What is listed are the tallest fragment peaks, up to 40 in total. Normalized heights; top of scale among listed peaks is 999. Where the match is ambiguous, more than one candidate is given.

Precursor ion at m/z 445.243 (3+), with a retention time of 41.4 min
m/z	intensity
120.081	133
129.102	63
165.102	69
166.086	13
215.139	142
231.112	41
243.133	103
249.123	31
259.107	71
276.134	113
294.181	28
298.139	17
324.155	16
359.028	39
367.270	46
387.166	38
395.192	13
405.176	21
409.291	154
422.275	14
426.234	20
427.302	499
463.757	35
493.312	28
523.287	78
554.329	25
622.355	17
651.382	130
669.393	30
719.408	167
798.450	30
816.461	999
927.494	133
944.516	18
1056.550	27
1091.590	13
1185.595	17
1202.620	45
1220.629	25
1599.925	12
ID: IEFQPPEAKKF [0.99]
Mods: none
Elemental formula: C64H96N14O17
Share of listed intensity explained: 69%
Bond coverage: 10 of 10
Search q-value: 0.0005
Protein match: (E3-independent) E2 ubiquitin-conjugating enzyme (UBE2O, Q9C0C9)
Observed mass: 1332.707 Da
Order not fixed by the main ion series: none
Annotation: 120.081 [imm(F)], 166.086 [y(1)], 215.139 [a(2)], 243.133 [b(2)], 276.134 [internal FQ], 294.181 [y(2)], 298.139 [internal PEA], 324.155 [internal PPE], 387.166 [internal EFQ-H2O], 395.192 [internal PPEA], 405.176 [internal EFQ], 422.275 [y(3)], 426.234 [internal PEAK], 463.757 [y(8)-H2O^2], 493.312 [y(4)], 523.287 [internal PPEAK], 554.329 [internal PEAKK], 622.355 [y(5)], 651.382 [internal PPEAKK], 719.408 [y(6)], 798.450 [y(7)-H2O], 816.461 [y(7)], 927.494 [y(8)-NH3], 944.516 [y(8)], 1091.590 [y(9)], 1202.620 [y(10)-H2O], 1220.629 [y(10)]

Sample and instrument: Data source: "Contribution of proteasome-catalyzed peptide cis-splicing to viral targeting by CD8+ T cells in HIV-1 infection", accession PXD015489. The material is from Homo sapiens. Experimental condition: strain: C8166; material: T cell line cells; treatment: uninfected; extract: HLA class I-bound peptides (W6/32 immunoprecipitation). The workflow contained no protease digestion step. Instrument = Orbitrap Fusion Lumos.